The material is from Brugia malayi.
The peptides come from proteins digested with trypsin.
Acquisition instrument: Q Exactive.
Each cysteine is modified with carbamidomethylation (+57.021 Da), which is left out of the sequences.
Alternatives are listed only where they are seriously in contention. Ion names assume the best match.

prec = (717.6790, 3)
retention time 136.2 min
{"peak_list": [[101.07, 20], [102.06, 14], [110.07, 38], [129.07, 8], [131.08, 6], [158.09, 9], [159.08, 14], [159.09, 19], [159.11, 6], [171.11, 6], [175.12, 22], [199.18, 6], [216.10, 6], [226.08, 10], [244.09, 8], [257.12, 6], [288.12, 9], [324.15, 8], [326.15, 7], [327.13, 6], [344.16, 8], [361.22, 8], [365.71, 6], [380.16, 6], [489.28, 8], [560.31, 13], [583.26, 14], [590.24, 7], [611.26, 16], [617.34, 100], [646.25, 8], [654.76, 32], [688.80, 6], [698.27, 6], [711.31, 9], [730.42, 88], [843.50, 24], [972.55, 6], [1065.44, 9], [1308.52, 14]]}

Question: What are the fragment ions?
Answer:
m/z 617.34: y6
m/z 730.42: y7
m/z 110.07: imm. H
m/z 654.76: b11 2+
m/z 843.50: y8
m/z 175.12: y1
m/z 101.07: imm. Q
m/z 159.09: imm. W
m/z 611.26: b5
m/z 102.06: imm. E
m/z 583.26: a5
m/z 1308.52: b11
m/z 159.08: b2
m/z 560.31: y5
m/z 226.08: internal NE-H2O
m/z 158.09: y1-NH3
m/z 1065.44: b9
m/z 711.31: b12 2+
m/z 288.12: b3
m/z 324.15: internal WH
m/z 361.22: y3
m/z 646.25: b11-NH3 2+
m/z 129.07: internal GA
m/z 489.28: y4
m/z 344.16: internal GAQS
m/z 244.09: internal NE
m/z 590.24: b10 2+
m/z 327.13: internal PDN
m/z 257.12: internal GAQ
m/z 216.10: internal QS
m/z 972.55: y9
m/z 365.71: y7 2+
m/z 171.11: internal IG
m/z 131.08: a2
m/z 698.27: internal PDNQNE

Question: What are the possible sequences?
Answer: TGEWHPDNQNEIIGAQSVR
Confidence: confident, 99%

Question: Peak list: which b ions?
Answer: b2, b3, b5, b9, b10, b11 and b12.

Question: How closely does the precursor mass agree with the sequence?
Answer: Calculated m/z 717.6786 implies an error of +0.5 ppm.